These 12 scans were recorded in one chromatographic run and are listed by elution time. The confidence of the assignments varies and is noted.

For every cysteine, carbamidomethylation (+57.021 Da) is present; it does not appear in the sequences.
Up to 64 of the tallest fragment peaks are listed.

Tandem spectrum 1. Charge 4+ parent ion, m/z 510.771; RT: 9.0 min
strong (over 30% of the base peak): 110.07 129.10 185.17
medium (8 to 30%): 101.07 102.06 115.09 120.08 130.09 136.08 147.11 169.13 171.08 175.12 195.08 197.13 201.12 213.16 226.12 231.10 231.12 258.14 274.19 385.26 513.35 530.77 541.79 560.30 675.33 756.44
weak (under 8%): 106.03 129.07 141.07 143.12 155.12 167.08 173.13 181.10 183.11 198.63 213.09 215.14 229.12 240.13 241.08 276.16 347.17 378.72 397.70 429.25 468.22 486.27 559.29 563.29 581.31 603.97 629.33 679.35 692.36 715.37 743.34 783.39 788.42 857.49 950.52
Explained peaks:
- 102.06: imm. E
- 110.07: imm. H
- 129.10: y(1)-18
- 130.09: y(1)-17
- 147.11: y(1)
- 185.17: a(2)
- 213.16: b(2)
- 258.14: y(2)-18
- 276.16: y(2)
- 468.22: internal KHSD
- 560.30: y(5)
- 675.33: y(6)
- 692.36: y(12)^2
- 788.42: y(7)
Candidate: LVEESVKHSDKLN(+0.98)GNLEK
Confidence: highly likely
Competing matches: -
Calculated monoisotopic mass: 2039.0535 Da; Share of listed intensity explained: 44%

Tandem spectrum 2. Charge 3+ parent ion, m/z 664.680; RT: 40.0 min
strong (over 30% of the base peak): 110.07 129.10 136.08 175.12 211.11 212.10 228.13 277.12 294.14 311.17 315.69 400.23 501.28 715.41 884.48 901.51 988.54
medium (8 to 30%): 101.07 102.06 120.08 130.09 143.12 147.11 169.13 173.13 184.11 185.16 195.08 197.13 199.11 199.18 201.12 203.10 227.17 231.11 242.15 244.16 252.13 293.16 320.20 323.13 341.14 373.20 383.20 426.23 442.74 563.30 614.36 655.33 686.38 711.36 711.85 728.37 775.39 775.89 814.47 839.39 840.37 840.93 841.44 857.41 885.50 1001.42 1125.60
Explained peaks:
- 101.07: imm. Q
- 110.07: imm. H
- 169.13: internal PV-28
- 173.13: internal VT-28
- 175.12: y(1)
- 184.11: a(2)
- 195.08: b(2)-17
- 197.13: internal PV
- 199.11: internal TP
- 201.12: internal VT
- 212.10: b(2)
- 242.15: internal LQ
- 293.16: b(3)-18
- 294.14: b(3)-17
- 311.17: b(3)
- 383.20: y(3)-17
- 400.23: y(3)
- 442.74: y(8)-17^2
- 501.28: y(4)
- 563.30: y(10)^2
- 614.36: y(5)
- 711.36: y(13)-18^2
- 711.85: y(13)-17^2
- 715.41: y(6)
- 775.39: y(14)-18^2
- 775.89: y(14)-17^2
- 814.47: y(7)
- 840.93: y(15)^2
- 841.44: y(15)^2 M+1
- 884.48: y(8)-17
- 901.51: y(8)
- 988.54: y(9)
- 1125.60: y(10)
Candidate: NPVLQQDAHSSVTITPQR selected as M+1
Confidence: highly likely
Competing matches: -
Calculated monoisotopic mass: 1990.0232 Da; Share of listed intensity explained: 54%

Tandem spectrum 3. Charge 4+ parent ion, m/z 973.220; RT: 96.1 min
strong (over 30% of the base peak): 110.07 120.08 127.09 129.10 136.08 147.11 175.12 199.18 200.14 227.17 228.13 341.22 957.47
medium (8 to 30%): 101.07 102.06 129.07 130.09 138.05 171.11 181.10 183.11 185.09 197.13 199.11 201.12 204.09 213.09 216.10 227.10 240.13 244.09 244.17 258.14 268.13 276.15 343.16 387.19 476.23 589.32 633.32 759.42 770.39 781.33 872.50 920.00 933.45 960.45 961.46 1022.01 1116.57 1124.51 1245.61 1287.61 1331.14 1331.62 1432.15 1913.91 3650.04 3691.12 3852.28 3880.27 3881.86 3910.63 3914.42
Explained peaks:
- 101.07: imm. Q
- 102.06: imm. E
- 129.10: y(1)-18
- 130.09: y(1)-17
- 147.11: y(1)
- 199.18: a(2)
- 227.17: b(2)
- 258.14: y(2)-18
- 276.15: y(2)
- 341.22: b(3)
- 343.16: internal NLD
- 387.19: y(3)-18
- 476.23: y(4)
- 589.32: y(5)
- 759.42: y(7)
- 872.50: y(8)
- 957.47: y(17)^2
- 1116.57: y(10)
- 1245.61: y(11)
- 1913.91: y(17)
Candidate: IINLDNESQTTSSSNNEKPGEQEKEEDIAVLAEEK selected as M+1
Confidence: about even
Competing matches: IINLDNESQTTSSSNN(+0.98)EKPGEQEKEEDIAVLAEEK (less likely); IINLDNESQTTSSSN(+0.98)NEKPGEQEKEEDIAVLAEEK (less likely)

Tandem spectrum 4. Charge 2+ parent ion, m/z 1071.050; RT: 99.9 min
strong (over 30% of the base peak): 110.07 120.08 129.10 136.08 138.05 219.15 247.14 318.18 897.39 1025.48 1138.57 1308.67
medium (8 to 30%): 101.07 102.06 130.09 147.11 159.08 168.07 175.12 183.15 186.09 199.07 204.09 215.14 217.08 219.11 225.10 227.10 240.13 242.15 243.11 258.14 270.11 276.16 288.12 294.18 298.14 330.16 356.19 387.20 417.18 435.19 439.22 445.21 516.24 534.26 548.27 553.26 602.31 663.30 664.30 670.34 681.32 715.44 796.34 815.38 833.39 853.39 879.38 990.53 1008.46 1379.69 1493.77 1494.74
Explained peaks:
- 101.07: imm. Q
- 102.06: imm. E
- 120.08: imm. F
- 129.10: y(1)-18
- 130.09: y(1)-17
- 136.08: imm. Y
- 147.11: y(1)
- 159.08: internal AS
- 186.09: internal NA
- 199.07: internal SE-18
- 217.08: internal SE
- 219.11: internal FA
- 219.15: a(2)
- 242.15: internal AGI
- 243.11: internal QN
- 247.14: b(2)
- 258.14: y(2)-18
- 270.11: internal ASE-18
- 276.16: y(2)
- 288.12: internal ASE
- 318.18: b(3)
- 330.16: internal SEL
- 356.19: internal LNAG
- 387.20: b(4)-18
- 435.19: internal FASE
- 439.22: y(3)
- 516.24: b(5)-18
- 534.26: b(5)
- 553.26: y(4)
- 663.30: y(5)-18
- 664.30: y(5)-17
- 681.32: y(5)
- 796.34: y(6)
- 879.38: y(7)-18
- 897.39: y(7)
- 1008.46: y(8)-17
- 1025.48: y(8)
- 1138.57: y(9)
- 1308.67: y(11)
- 1379.69: y(12)
- 1493.77: y(13)
Candidate: VFASELNAGIIKTDQNYEK selected as M+1
Confidence: more likely than not
Competing matches: VFASELN(+0.98)AGIIKTDQNYEK (less likely)

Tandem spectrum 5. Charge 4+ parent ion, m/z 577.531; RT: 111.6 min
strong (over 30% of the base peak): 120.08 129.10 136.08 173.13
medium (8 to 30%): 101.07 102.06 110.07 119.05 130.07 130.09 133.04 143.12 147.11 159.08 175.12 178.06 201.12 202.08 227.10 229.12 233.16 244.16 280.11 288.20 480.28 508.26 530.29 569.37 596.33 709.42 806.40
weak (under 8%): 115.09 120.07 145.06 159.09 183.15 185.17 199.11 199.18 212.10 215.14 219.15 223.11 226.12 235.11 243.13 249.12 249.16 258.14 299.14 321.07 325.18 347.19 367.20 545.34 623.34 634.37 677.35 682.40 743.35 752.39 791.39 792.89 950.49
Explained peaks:
- 102.06: imm. E
- 110.07: imm. H
- 120.08: imm. F
- 133.04: imm. C(cam)
- 136.08: imm. Y
- 145.06: internal SG
- 159.08: internal AS
- 173.13: a(2)
- 175.12: y(1)
- 201.12: b(2)
- 202.08: internal SGG
- 215.14: internal EI-28
- 243.13: internal EI
- 258.14: internal KE
- 288.20: y(2)
- 545.34: y(4)
- 682.40: y(5)
- 743.35: y(11)^2
- 792.89: y(12)^2
- 950.49: y(7)
Candidate: SLSGGASYVDFLCHMHKEIR
Confidence: highly likely
Competing matches: -
Calculated monoisotopic mass: 2306.0936 Da; Share of listed intensity explained: 51%

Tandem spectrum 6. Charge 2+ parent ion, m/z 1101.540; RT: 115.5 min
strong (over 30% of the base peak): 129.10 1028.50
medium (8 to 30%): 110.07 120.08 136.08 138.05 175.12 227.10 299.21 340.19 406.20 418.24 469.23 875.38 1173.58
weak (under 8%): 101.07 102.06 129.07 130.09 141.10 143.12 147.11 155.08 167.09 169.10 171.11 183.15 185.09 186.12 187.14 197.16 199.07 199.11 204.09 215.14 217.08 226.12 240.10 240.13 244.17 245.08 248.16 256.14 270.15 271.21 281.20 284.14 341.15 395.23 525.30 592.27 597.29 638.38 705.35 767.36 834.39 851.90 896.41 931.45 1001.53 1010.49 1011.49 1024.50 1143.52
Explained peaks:
- 101.07: imm. Q
- 102.06: imm. E
- 136.08: imm. Y
- 143.12: internal GI-28
- 169.10: b(2)-17
- 171.11: internal GI
- 175.12: y(1)
- 186.12: b(2)
- 199.11: internal PE-28
- 227.10: internal PE
- 271.21: a(3)
- 281.20: b(3)-18
- 299.21: b(3)
- 340.19: internal IPE
- 406.20: y(4)
- 469.23: internal PELE
- 525.30: b(5)
- 592.27: y(6)
- 597.29: internal PELEQ
- 638.38: b(6)
- 705.35: y(7)
- 834.39: y(8)
- 931.45: y(9)
- 1010.49: y(10)-18
- 1028.50: y(10)
- 1143.52: y(11)
- 1173.58: b(10)
Candidate: KGIPELEQYDPPELADSSGR selected as M+1
Confidence: highly likely
Competing matches: -
Calculated monoisotopic mass: 2200.0648 Da; Share of listed intensity explained: 57%

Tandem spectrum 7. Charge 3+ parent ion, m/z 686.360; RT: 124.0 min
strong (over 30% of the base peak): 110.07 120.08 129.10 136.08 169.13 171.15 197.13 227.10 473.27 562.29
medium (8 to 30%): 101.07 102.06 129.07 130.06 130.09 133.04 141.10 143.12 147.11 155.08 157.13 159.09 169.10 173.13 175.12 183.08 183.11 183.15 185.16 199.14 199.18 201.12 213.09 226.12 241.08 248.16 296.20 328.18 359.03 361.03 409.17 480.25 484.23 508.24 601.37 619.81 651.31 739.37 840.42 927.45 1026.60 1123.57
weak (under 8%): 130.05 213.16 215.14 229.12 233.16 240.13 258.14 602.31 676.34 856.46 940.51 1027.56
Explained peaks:
- 101.07: imm. Q
- 102.06: imm. E
- 110.07: imm. H
- 129.10: y(1)-18
- 130.09: y(1)-17
- 147.11: y(1)
- 155.08: a(2)
- 183.08: b(2)
- 248.16: y(2)
- 296.20: internal PVV
- 328.18: internal VLD
- 409.17: b(4)
- 473.27: y(4)
- 480.25: a(5)
- 508.24: b(5)
- 562.29: y(10)^2
- 602.31: y(5)
- 619.81: y(11)^2
- 651.31: internal PVSTHE
- 676.34: y(12)^2
- 739.37: y(6)
- 840.42: y(7)
- 927.45: y(8)
- 1123.57: y(10)
Candidate: (-17.03)-QAEPVVVLDPVSTHEPQTK
Confidence: almost certain
Competing matches: -
Calculated monoisotopic mass: 2056.0477 Da; Share of listed intensity explained: 41%

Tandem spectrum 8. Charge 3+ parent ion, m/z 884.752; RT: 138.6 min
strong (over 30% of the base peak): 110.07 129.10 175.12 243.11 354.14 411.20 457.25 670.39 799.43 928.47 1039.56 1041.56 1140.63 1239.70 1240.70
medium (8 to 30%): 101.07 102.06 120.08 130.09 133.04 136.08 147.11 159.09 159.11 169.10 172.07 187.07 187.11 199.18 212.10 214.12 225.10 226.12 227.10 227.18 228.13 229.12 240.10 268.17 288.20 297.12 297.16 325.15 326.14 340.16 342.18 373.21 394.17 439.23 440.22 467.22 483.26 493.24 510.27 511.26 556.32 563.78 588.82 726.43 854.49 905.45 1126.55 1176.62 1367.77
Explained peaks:
- 101.07: imm. Q
- 102.06: a(1)
- 110.07: imm. H
- 133.04: imm. C(cam)
- 159.09: imm. W
- 175.12: y(1)
- 187.07: b(2)
- 228.13: internal GGL
- 240.10: b(3)-18
- 243.11: internal GAGG
- 268.17: internal VPA
- 297.12: b(4)-18
- 354.14: b(5)-18
- 440.22: y(4)-17
- 457.25: y(4)
- 467.22: b(6)-18
- 483.26: y(9)-17^2
- 556.32: y(5)
- 588.82: y(11)^2
- 726.43: y(7)
- 854.49: y(8)
- 905.45: y(16)^2
- 1039.56: y(10)
- 1176.62: y(11)
Candidate: EGAGGLDGWCLCSLHGQQGIVPANR
Confidence: highly likely
Competing matches: -
Calculated monoisotopic mass: 2651.2333 Da; Share of listed intensity explained: 41%

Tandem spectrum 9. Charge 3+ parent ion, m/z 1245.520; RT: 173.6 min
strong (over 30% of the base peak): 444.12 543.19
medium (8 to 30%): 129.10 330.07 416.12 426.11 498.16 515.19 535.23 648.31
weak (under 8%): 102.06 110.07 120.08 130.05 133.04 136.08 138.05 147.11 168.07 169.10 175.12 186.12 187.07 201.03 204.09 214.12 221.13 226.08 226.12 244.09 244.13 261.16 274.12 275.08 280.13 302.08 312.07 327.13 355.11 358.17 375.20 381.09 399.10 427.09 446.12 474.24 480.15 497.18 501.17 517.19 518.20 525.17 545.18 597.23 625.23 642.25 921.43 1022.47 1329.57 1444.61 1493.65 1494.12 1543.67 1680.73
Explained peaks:
- 102.06: imm. E
- 110.07: imm. H
- 120.08: imm. F
- 129.10: y(1)-18
- 133.04: imm. C(cam)
- 147.11: y(1)
- 244.13: y(2)-17
- 261.16: y(2)
- 358.17: y(3)-17
- 375.20: y(3)
- 518.20: y(4)-17
- 535.23: y(4)
- 648.31: y(5)
- 921.43: y(7)
- 1022.47: y(8)
- 1329.57: y(10)
- 1444.61: y(11)
- 1543.67: y(12)
- 1680.73: y(13)
Candidate: (+42.01)-CGENVVGEGTGCTAMDQVFHVDCFTCIICNNK
Confidence: highly likely
Competing matches: -
Calculated monoisotopic mass: 3733.5398 Da; Share of listed intensity explained: 19%

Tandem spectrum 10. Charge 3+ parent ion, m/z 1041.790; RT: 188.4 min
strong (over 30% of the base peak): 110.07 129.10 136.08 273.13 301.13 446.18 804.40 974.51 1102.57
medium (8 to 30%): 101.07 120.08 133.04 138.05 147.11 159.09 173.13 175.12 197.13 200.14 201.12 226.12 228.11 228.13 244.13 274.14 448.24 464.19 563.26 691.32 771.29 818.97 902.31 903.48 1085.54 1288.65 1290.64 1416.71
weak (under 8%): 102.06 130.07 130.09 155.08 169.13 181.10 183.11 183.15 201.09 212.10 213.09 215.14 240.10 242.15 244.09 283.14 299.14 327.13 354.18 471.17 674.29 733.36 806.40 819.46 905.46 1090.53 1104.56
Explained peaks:
- 101.07: imm. Q
- 102.06: imm. E
- 110.07: imm. H
- 120.08: imm. F
- 133.04: imm. C(cam)
- 136.08: imm. Y
- 159.09: imm. W
- 175.12: y(1)
- 201.09: internal EA
- 242.15: internal LQ
- 244.09: internal QD
- 244.13: internal DK
- 273.13: a(2)
- 301.13: b(2)
- 446.18: b(3)-18
- 448.24: y(3)
- 464.19: b(3)
- 471.17: internal YFC
- 563.26: y(4)
- 674.29: y(5)-17
- 691.32: y(5)
- 771.29: b(5)
- 804.40: y(6)
- 903.48: y(7)
- 974.51: y(8)
- 1085.54: y(9)-17
- 1102.57: y(9)
- 1288.65: y(10)
Candidate: HYYFCMMTEAEQDKWQAVLQDCIR selected as M+1
Confidence: about even
Competing matches: HYYFCMMTEAEQ(+0.98)DKWQAVLQDCIR (less likely)

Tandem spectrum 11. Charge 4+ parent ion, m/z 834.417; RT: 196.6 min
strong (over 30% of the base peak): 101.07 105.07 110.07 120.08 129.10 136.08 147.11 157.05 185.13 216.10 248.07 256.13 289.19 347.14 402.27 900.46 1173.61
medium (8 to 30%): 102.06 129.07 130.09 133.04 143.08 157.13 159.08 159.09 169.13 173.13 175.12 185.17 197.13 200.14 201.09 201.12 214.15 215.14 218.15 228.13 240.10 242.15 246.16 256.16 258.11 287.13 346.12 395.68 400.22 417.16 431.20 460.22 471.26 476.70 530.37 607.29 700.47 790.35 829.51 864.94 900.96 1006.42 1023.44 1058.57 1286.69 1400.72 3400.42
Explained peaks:
- 101.07: imm. Q
- 102.06: imm. E
- 120.08: imm. F
- 129.10: y(1)-18
- 130.09: y(1)-17
- 133.04: imm. C(cam)
- 143.08: internal AA
- 147.11: y(1)
- 157.13: internal AL-28
- 159.08: internal AS
- 185.13: internal AL
- 200.14: y(2)-18
- 201.09: internal AE
- 201.12: y(2)-17
- 214.15: internal QI-28
- 216.10: internal SQ
- 218.15: y(2)
- 228.13: internal NL
- 240.10: internal EQ-18
- 242.15: internal QI
- 248.07: b(2)
- 256.16: internal AAL
- 258.11: internal EQ
- 287.13: internal ASQ
- 289.19: y(3)
- 346.12: internal NCA
- 347.14: b(3)
- 400.22: internal LASQ
- 402.27: y(4)
- 417.16: internal NCAA
- 460.22: b(4)
- 530.37: y(5)
- 607.29: b(5)
- 700.47: y(7)
- 829.51: y(8)
- 864.94: y(16)^2
- 900.46: y(17)^2
- 1006.42: b(9)-17
- 1023.44: b(9)
- 1058.57: y(10)
- 1173.61: y(11)
- 1286.69: y(12)
- 1400.72: y(13)
Candidate: SCVLFNCAALASQIAAEQNLDNDEGLKIAAK
Confidence: almost certain
Competing matches: -
Calculated monoisotopic mass: 3333.6333 Da; Share of listed intensity explained: 72%

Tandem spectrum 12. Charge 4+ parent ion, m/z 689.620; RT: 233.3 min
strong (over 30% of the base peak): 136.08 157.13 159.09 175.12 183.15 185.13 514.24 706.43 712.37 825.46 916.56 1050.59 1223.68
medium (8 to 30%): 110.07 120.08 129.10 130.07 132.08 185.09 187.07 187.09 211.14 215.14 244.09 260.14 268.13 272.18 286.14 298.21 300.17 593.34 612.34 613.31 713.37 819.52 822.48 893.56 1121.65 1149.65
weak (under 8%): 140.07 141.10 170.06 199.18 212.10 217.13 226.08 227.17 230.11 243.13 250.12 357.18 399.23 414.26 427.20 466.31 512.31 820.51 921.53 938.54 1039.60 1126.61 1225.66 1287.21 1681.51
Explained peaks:
- 110.07: imm. H
- 136.08: imm. Y
- 157.13: a(2)
- 159.09: imm. W
- 175.12: y(1)
- 185.09: internal PS
- 185.13: b(2)
- 199.18: internal IL-28
- 212.10: internal QT-18
- 215.14: internal TI
- 226.08: internal EN-18
- 227.17: internal IL
- 230.11: internal QT
- 243.13: internal LE
- 244.09: internal EN
- 268.13: internal PST-18
- 272.18: internal LW-28
- 286.14: internal PST
- 298.21: b(3)
- 300.17: internal LW
- 357.18: internal LEN
- 399.23: internal PSTI
- 427.20: y(3)
- 512.31: internal PSTIL
- 514.24: y(4)
- 612.34: y(11)^2
- 613.31: y(5)
- 712.37: y(6)
- 825.46: y(7)
- 921.53: y(8)-17
- 938.54: y(8)
- 1039.60: y(9)
- 1126.61: y(10)
- 1223.68: y(11)
Candidate: AILWLENYLQTWPSTILVVSHDR selected as M+1
Confidence: about even
Competing matches: AILWLEN(+0.98)YLQTWPSTILVVSHDR (less likely); AILWLENYLQ(+0.98)TWPSTILVVSHDR (less likely)

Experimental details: Organism(s): Homo sapiens. The sample: strain: ZR-75-1; material: cultured breast cancer cells; health: breast carcinoma cell line; method: label-free LC-MS/MS, Q Exactive. Proteolysis: trypsin. Fragmentation technique: HCD.